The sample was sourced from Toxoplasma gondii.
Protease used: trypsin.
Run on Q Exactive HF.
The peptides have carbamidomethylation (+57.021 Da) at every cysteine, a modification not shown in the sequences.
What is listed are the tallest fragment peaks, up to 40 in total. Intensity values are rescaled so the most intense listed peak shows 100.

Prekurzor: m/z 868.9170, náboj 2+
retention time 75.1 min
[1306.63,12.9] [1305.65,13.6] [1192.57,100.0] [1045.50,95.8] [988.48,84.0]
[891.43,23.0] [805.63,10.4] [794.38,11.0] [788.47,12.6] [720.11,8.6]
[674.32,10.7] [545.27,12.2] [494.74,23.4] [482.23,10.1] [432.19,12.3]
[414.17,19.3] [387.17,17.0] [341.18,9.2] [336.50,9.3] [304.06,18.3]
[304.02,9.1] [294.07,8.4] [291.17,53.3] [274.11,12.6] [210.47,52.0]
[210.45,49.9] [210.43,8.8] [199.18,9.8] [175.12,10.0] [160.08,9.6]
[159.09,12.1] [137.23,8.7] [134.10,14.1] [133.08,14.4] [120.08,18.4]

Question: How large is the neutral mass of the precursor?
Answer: The neutral mass is 1735.819 Da, from (m/z − 1.00728) × 2.

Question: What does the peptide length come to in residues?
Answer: 16 residues in total.

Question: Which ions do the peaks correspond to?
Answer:
- imm. F, 120.08
- imm. W, 159.09
- y1, 175.12
- b2, 274.11
- b4-H2O, 414.17
- b4, 432.19
- y9²⁺, 494.74
- b5, 545.27
- b6-H2O, 674.32
- y7, 794.38
- y8, 891.43
- y9, 988.48
- y10, 1045.50
- y11, 1192.57
- y12, 1305.65

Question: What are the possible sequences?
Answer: WSGTIFGPPGTAFENR (90%)

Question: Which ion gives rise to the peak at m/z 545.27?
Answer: The ion b5 accounts for m/z 545.27: the first 5 residues (WSGTI), charge 1+.

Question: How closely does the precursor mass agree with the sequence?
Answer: The expected m/z is 868.9232, making the error -7.1 ppm.

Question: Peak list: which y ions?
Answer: y1, y7, y8, y9, y10, y11 and y12.

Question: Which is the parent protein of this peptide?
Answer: Ubiquitin conjugating enzyme E2, putative (TGME49_310040, S8GCV6), residues 103 to 118.